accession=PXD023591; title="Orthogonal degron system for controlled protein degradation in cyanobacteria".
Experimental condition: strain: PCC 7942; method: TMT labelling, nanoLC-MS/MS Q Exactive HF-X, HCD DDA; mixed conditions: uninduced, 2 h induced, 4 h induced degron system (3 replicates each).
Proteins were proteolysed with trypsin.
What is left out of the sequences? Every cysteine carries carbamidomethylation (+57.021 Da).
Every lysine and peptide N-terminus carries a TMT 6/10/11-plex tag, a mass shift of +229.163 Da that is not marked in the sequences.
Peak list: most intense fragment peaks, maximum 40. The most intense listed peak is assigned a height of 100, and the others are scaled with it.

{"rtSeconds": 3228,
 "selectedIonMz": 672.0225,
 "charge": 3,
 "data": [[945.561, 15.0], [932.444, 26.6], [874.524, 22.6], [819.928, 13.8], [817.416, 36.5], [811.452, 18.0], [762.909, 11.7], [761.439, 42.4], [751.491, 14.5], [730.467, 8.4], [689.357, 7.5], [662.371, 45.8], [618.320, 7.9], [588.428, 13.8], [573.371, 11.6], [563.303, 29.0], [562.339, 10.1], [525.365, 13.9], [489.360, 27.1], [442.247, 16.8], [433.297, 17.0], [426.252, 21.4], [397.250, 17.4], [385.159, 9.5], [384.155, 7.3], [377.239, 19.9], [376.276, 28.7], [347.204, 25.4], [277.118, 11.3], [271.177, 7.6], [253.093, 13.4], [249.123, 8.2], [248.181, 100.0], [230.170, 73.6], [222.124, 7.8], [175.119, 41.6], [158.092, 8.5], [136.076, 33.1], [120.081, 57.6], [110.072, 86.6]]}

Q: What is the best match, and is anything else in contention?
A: GFEVVLAHDGAAGVDTAR
Probability correct: 0.98

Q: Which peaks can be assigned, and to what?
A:
175.12,y1
347.20,y3
618.32,y6
689.36,y7
817.42,y9
932.44,y10
563.30,b3
662.37,b4
761.44,b5
874.52,b6
945.56,b7
158.09,y1-NH3
249.12,int. FE-CO
253.09,int. HD
277.12,int. FE
110.07,immonium H
120.08,immonium F
230.17,whole tag

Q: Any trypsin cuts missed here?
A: Count: 0.

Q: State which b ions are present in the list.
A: b3, b4, b5, b6 and b7.

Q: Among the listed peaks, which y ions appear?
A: y1, y3, y6, y7, y9 and y10.